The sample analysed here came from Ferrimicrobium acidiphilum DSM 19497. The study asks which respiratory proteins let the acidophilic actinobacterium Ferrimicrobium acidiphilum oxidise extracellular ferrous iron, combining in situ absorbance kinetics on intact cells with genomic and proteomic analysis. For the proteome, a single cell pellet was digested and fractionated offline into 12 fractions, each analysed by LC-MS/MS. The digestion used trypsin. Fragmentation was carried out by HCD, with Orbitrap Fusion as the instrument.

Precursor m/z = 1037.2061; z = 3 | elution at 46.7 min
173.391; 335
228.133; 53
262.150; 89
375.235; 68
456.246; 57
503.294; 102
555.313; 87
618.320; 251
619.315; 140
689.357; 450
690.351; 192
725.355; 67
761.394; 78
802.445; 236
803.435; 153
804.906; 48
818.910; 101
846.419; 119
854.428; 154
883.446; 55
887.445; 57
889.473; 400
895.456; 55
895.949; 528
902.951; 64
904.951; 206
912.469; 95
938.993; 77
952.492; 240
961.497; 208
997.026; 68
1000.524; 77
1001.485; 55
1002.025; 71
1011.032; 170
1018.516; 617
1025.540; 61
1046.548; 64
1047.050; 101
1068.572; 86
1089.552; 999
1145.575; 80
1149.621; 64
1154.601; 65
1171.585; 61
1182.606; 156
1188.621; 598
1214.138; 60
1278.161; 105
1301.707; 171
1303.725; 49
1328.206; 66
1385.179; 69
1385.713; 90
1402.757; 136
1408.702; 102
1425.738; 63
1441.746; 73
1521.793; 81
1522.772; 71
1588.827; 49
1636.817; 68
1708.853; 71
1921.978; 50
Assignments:
262.150	y2 +SR
375.235	y3 +I
503.294	y4 +Q
618.320	y5 +D
689.357	y6 +A
802.445	y7 +I
889.473	y8 +S
1018.516	y9 +Q(deam)
1089.552	y10 +A
1188.621	y11 +V
1301.707	y12 +L
1402.757	y13 +T
1588.827	y15 +DA
1278.161	y23^2+
1385.179	y25^2+ +N(deam)V
1441.746	y26^2+ +L
228.133	b2 +VQ
456.246	b4 +LN(deam)
555.313	b5 +V
912.469	b8 +EEV
1068.572	b9 +R
1182.606	b10 +N
1408.702	b12 +PE
1521.793	b13 +L
761.394	b13^2+
1636.817	b14 +D
818.910	b14^2+
854.428	b15^2+ +A
904.951	b16^2+ +T
1921.978	b17 +L
961.497	b17^2+
1011.032	b18^2+ +V
1046.548	b19^2+ +A
1154.601	b21^2+ +Q(deam)S
1001.485	y9-NH3
1171.585	y11-NH3
1385.713	y13-NH3
895.949	b16-H2O^2+
952.492	b17-H2O^2+
1002.025	b18-H2O^2+
1145.575	b21-H2O^2+
1047.050	b19^2+ isotope
Best hit: VQLN(deam)VEEVRNPELDATLVAQ(deam)SIADQISR
How sure: 0.98
Could also be: none
Chemical formula: C132H221N37O49; Mass error: +0.8 ppm; Share of listed intensity explained: 79%; Bond coverage: 22 of 27; Protein's organism: Ferrimicrobium acidiphilum; Precursor neutral mass: 3108.596 Da